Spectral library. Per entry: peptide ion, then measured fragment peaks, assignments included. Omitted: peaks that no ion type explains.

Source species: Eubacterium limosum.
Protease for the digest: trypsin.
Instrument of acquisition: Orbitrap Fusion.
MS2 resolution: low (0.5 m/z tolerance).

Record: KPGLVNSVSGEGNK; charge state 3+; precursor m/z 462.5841
296.27 18 y(6)++ or b(6)-H2O++
389.40 46 y(8)++
398.27 27 b(8)++
442.01 18 b(9)++
456.71 83 precursor-H2O+++
504.21 16 y(5)+
591.35 100 y(6)+
592.28 19 y(6)+ iso1
609.30 7 b(6)+
696.42 9 b(7)+
777.40 4 y(8)+
795.55 5 b(8)+
Probability correct: 99%